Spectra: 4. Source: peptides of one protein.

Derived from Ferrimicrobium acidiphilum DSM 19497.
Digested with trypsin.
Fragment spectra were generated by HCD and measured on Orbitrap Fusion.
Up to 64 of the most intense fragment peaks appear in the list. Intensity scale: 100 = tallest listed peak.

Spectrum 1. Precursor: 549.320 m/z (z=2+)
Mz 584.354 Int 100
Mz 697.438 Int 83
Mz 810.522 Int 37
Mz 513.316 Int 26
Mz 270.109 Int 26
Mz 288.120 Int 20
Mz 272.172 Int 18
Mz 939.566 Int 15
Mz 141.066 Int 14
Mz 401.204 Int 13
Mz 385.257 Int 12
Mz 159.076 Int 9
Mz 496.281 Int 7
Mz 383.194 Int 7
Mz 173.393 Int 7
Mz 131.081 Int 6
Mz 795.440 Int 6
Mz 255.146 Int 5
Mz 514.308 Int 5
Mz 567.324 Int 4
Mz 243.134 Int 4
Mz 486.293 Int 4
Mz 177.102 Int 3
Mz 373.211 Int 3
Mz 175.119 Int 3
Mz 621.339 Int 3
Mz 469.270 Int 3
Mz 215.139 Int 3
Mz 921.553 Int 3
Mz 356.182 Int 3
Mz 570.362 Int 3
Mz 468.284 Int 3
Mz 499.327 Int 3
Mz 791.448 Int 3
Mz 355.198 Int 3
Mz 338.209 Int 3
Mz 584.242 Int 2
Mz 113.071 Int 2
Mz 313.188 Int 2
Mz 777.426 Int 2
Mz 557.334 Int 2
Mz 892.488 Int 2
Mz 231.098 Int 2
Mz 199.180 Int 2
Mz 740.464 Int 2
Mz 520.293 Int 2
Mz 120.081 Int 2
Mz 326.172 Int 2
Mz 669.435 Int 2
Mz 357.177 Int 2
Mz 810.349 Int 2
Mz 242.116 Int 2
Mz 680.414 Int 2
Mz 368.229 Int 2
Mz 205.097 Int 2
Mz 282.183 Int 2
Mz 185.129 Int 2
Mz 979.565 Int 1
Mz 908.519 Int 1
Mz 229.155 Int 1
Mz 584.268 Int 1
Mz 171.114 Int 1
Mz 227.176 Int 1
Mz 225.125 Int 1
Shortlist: {"GTELLAQLPR": "99%"}
Marked peaks: y5 = 584.354; y6 = 697.438; y7 = 810.522; y4 = 513.316; b3-18 = 270.109; b3 = 288.120; y2 = 272.172; y8 = 939.566; b2-18 = 141.066; b4 = 401.204; y3 = 385.257; b2 = 159.076; b5-18 = 496.281; b4-18 = 383.194; a2 = 131.081; y2-17 = 255.146; internal-EL = 243.134; a4 = 373.211; y1 = 175.119; internal-EL-28 = 215.139; y8-18 = 921.553; internal-LAQ = 313.188; internal-TE = 231.098; internal-LL-28 = 199.180; y6-17 = 680.414; y3-17 = 368.229; internal-LA = 185.129; internal-LL = 227.176; internal-EL-18 = 225.125

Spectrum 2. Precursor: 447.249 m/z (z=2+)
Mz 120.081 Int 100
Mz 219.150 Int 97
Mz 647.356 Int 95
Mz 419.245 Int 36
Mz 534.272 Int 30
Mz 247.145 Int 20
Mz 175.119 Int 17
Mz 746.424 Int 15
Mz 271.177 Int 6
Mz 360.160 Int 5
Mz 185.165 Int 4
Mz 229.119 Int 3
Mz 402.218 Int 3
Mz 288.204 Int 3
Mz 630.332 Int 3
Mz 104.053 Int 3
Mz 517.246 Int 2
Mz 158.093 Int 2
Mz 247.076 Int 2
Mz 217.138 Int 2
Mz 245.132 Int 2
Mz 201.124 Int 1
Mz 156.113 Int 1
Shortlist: {"FVIDMLR": "99%"}
Marked peaks: immonium F = 120.081; a2 = 219.150; y5 = 647.356; y3 = 419.245; y4 = 534.272; b2 = 247.145; y1 = 175.119; y6 = 746.424; y2-17 = 271.177; internal-IDM = 360.160; internal-ID = 229.119; y3-17 = 402.218; y2 = 288.204; y5-17 = 630.332; immonium M = 104.053; y4-17 = 517.246; y1-17 = 158.093; internal-DM = 247.076; internal-ML-28 = 217.138; internal-ML = 245.132; internal-ID-28 = 201.124

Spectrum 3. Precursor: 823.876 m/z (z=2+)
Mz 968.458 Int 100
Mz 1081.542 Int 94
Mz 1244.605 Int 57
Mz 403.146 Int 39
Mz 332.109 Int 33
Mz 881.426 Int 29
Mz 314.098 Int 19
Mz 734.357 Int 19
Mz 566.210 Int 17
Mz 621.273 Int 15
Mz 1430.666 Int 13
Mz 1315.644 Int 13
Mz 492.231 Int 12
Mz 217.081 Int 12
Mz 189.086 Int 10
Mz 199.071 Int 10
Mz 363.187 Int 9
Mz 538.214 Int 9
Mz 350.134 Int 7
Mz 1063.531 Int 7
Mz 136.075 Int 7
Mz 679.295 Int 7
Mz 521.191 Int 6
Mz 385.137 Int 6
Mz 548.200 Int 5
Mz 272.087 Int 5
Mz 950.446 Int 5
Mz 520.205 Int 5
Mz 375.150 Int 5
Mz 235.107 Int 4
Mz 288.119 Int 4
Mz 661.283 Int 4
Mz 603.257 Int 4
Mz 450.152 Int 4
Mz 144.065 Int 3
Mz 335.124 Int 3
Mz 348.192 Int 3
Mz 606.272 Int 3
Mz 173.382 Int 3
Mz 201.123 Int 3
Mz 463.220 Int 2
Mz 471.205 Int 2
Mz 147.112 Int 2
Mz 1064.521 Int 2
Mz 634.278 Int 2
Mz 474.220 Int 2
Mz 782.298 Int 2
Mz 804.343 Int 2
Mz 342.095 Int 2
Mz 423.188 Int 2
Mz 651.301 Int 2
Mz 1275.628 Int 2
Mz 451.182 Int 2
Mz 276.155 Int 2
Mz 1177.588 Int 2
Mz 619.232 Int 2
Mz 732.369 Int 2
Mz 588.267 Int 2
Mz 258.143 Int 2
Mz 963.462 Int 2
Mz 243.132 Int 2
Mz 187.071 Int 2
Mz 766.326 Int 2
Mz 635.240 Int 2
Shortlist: {"DTDAYLSFLEESEK": "99%"}
Marked peaks: y8 = 968.458; y9 = 1081.542; y10 = 1244.605; b4 = 403.146; b3 = 332.109; y7 = 881.426; b3-18 = 314.098; y6 = 734.357; b5 = 566.210; y5 = 621.273; y12 = 1430.666; y11 = 1315.644; y4 = 492.231; b2 = 217.081; a2 = 189.086; b2-18 = 199.071; y3 = 363.187; a5 = 538.214; internal-DAY = 350.134; y9-18 = 1063.531; immonium Y = 136.075; b6 = 679.295; b4-18 = 385.137; b5-18 = 548.200; y8-18 = 950.446; a4 = 375.150; internal-AY = 235.107; internal-TDA = 288.119; b6-18 = 661.283; y5-18 = 603.257; internal-AYL = 348.192; internal-LS = 201.123; internal-DAYL = 463.220; y1 = 147.112; y9-17 = 1064.521; y4-18 = 474.220; a6 = 651.301; internal-TDAY = 451.182; y2 = 276.155; y2-18 = 258.143; internal-LE = 243.132; internal-DA = 187.071; b7 = 766.326

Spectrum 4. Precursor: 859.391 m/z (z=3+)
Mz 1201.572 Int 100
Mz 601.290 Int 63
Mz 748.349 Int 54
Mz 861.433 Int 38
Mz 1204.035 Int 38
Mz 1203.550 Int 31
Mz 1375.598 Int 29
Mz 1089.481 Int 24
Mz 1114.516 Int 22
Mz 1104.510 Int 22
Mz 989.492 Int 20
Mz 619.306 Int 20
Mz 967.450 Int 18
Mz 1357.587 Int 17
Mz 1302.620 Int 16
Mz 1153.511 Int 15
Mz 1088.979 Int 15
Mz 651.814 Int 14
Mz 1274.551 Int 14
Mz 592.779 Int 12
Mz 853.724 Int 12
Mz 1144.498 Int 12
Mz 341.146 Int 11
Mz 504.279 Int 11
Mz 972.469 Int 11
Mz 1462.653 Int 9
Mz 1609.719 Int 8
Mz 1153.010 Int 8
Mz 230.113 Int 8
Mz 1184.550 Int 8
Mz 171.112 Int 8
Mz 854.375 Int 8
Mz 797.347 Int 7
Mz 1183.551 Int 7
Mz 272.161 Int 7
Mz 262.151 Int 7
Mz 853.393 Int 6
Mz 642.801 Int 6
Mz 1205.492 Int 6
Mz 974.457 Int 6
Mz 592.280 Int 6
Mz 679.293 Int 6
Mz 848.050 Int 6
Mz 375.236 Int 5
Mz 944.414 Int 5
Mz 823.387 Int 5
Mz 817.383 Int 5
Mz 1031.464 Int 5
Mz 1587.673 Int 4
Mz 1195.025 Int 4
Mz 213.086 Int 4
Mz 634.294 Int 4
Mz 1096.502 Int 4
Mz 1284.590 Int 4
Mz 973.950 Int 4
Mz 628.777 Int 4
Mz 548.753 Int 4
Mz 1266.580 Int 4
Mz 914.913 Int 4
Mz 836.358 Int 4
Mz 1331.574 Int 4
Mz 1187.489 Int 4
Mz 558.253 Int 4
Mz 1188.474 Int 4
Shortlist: {"GLTQDDSHIFC(+57.02)TPDQLEDELSR": "99%"}
Marked peaks: y10 = 1201.572; y10^2 = 601.290; y6 = 748.349; y7 = 861.433; b12 = 1375.598; y18^2 iso1 = 1089.481; b10 = 1114.516; y9 = 1104.510; y8 = 989.492; y5 = 619.306; b9 = 967.450; b12-18 = 1357.587; y11 = 1302.620; y19^2 iso1 = 1153.511; y18^2 = 1088.979; y11^2 = 651.814; b11 = 1274.551; y10-17^2 = 592.779; p-17^3 = 853.724; y19-17^2 = 1144.498; internal-PDQ = 341.146; y4 = 504.279; y8-17 = 972.469; y12 = 1462.653; y13 = 1609.719; y19^2 = 1153.010; internal-TQ = 230.113; y10-17 = 1184.550; b2 = 171.112; y10-18 = 1183.551; b3 = 272.161; y2 = 262.151; p-18^3 = 853.393; y16^2 iso1 = 974.457; y10-18^2 = 592.280; b12-18^2 = 679.293; y3 = 375.236; y17^2 = 1031.464; b14 = 1587.673; y20-17^2 = 1195.025; internal-PD = 213.086; b10-18 = 1096.502; y16^2 = 973.950; b11-18^2 = 628.777; b10-18^2 = 548.753; b16^2 = 914.913; b8-18 = 836.358; internal-HIFC(+57.02) = 558.253

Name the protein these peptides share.
Threonine--tRNA ligase (thrZ, A0A0D8FXE8).

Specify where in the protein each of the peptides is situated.
GTELLAQLPR (15-24), DTDAYLSFLEESEK (226-239), GLTQDDSHIFCTPDQLEDELSR (379-400), FVIDMLR (404-410).

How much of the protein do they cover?
Of 643 residues, they cover 53 (8%).